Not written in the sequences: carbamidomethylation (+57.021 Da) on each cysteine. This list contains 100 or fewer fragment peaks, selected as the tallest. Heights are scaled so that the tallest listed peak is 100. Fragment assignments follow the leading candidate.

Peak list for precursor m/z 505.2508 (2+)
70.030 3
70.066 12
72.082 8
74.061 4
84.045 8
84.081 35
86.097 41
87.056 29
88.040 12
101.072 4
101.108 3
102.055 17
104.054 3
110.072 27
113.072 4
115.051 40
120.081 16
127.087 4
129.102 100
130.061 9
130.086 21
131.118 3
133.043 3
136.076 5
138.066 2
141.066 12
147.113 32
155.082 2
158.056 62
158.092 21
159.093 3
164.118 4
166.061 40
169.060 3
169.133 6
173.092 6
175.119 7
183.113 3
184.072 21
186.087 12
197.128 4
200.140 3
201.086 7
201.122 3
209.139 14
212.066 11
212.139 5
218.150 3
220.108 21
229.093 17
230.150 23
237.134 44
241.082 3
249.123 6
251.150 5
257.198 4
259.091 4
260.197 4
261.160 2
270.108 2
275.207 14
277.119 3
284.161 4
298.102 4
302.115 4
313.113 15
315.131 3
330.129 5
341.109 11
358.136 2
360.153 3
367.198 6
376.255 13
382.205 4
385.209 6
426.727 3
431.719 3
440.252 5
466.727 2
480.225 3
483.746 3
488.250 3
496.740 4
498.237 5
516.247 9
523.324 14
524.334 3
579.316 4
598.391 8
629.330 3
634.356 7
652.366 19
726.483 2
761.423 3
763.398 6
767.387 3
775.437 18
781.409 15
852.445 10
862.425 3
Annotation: y1 (147.113); y2 (275.207); y3 (376.255); y4 (523.324); y5 (652.366); y6 (781.409); y7 (852.445); y7(2+) (426.727); b1 (158.056); b2 (229.093); b3 (358.136); y1-H2O (129.102); y1-NH3 (130.086); y2-H2O (257.198); y5-H2O (634.356); y6-H2O (763.398); y6-H2O(2+) (382.205); b2-NH3 (212.066); b3-NH3 (341.109); a1 (130.061); precursor-NH3(2+) (496.740); internal AEE (330.129); immonium T (74.061); immonium E-H2O (84.045); immonium K-NH3 (84.081); immonium N (87.056); immonium K (101.108); immonium E (102.055); immonium F (120.081)
Hits:
1. [+43.0058]-NAEEFTKK	firm
Mods: carbamylation on the N-terminus
Mass error: -0.6 ppm
Backbone bonds with an ion: 7 of 7

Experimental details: Biological source: Homo sapiens. Tissue protein digested; peptides fractionated by basic reversed-phase LC into 12 fractions; label-free LC-MS/MS on Q Exactive (data-dependent acquisition), duplicate injections. Sample conditions: material: lung tissue; clinical group: lung squamous cell carcinoma tumor; method: label-free LC-MS/MS, Q Exactive, basic reversed-phase fractionation; fraction: bRPLC fraction 07. Proteins were digested with trypsin. How were the ions fragmented? By HCD.